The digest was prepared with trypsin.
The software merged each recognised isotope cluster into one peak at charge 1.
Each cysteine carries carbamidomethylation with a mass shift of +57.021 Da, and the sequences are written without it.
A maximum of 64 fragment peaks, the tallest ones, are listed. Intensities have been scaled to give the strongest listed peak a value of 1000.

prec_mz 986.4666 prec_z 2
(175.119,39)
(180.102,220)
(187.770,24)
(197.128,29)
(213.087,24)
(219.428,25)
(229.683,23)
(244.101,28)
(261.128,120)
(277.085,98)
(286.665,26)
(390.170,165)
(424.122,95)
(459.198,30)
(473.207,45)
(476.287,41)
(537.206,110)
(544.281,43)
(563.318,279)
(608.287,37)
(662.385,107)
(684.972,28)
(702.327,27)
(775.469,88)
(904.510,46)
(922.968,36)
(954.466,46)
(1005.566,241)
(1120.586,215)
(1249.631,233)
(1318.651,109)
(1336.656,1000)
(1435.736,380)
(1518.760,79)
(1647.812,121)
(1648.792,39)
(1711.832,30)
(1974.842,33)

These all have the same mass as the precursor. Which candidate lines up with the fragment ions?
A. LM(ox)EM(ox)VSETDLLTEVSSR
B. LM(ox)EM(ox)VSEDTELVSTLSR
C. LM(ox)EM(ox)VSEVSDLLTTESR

B fits best.

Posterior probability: 99%
Peak identities: 175.119 y1; 197.128 b2-64; 261.128 b2; 277.085 internal M(ox)E; 390.170 b3; 424.122 internal M(ox)EM(ox); 473.207 b4-64; 476.287 y4; 537.206 b4; 563.318 y5; 662.385 y6; 775.469 y7; 904.510 y8; 954.466 precursor-64^2+; 1005.566 y9; 1120.586 y10; 1249.631 y11; 1318.651 y12-18; 1336.656 y12; 1435.736 y13; 1518.760 y14-64; 1647.812 y15-64; 1711.832 y15